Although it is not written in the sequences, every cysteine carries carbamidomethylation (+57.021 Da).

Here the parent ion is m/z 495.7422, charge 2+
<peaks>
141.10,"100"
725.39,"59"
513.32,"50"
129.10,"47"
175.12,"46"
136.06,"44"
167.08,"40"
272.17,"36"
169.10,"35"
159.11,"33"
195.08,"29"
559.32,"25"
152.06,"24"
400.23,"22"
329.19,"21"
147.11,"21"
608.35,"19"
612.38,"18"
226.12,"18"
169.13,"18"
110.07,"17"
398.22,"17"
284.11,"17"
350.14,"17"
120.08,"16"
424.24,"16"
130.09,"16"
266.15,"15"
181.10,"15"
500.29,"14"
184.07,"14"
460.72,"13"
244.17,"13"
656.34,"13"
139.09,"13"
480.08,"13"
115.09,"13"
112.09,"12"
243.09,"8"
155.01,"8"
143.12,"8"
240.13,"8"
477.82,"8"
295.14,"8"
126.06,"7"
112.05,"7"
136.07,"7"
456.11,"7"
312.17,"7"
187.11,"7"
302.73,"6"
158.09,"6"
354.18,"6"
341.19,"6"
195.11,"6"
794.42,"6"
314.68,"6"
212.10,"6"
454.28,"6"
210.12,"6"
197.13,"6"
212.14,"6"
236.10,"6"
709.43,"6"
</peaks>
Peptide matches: {"CMSVLQPR": 0.90}
Modified residues: only the fixed ones
Chemical formula: C40H71N13O12S2
Share of listed intensity explained: 17%
Neutral mass: 989.470 Da
Explained peaks:
| m/z | ion |
|---|---|
| 112.09 | immonium R-NH3 |
| 158.09 | y1-NH3 |
| 175.12 | y1 |
| 272.17 | y2 |
| 400.23 | y3 |
| 513.32 | y4 |
| 612.38 | y5 |

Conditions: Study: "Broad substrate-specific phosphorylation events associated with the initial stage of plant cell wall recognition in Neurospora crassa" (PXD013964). organism=Neurospora crassa. Experimental condition: strain: FGSC 2489; genotype: wild type; medium: Vogel's salts, pre-grown on 2% sucrose; treatment: no carbon; time: 1 hour; extract: IMAC phosphopeptide enrichment. Note that the instrument was Q Exactive.